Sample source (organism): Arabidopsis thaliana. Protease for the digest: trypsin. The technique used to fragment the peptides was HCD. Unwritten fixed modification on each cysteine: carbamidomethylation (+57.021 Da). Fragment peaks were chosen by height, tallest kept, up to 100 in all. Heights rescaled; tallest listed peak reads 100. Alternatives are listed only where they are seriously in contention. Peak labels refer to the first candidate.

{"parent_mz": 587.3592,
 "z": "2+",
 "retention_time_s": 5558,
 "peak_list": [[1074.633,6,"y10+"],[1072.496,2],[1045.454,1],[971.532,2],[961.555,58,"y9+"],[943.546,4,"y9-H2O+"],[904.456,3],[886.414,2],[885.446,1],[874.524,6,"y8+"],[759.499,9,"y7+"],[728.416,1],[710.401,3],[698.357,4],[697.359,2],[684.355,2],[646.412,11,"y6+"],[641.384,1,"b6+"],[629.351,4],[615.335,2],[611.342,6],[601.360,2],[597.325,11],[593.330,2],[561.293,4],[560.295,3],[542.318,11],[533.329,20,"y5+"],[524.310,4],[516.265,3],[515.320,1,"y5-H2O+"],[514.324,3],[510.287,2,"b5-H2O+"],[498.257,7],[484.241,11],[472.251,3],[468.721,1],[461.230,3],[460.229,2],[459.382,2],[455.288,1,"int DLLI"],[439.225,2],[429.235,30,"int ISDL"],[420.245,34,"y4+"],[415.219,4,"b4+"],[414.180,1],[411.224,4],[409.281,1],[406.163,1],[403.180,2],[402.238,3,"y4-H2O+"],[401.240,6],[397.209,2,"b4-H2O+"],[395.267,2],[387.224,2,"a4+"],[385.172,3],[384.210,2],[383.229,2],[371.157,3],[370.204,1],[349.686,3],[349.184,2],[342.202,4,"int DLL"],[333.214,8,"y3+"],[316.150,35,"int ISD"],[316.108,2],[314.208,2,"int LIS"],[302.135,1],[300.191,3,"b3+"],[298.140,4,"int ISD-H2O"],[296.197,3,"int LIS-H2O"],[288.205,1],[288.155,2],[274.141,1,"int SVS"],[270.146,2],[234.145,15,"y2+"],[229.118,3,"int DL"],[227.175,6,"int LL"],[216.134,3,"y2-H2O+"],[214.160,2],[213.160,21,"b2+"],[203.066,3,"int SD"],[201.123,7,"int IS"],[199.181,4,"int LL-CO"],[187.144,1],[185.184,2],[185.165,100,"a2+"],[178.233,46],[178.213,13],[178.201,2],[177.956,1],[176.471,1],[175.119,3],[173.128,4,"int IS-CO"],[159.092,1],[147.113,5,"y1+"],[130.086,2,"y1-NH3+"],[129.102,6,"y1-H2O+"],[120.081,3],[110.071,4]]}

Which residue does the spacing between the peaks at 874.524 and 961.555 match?
The two peaks differ by 87.031; this matches serine (S), residue mass 87.032.

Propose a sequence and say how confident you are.
VISDLLISVSK
How sure: firm, 99%

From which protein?
Serine/threonine-protein kinase TOUSLED (TOUSLED, Q39238), residues 254 to 264 (shared; other genes: 1).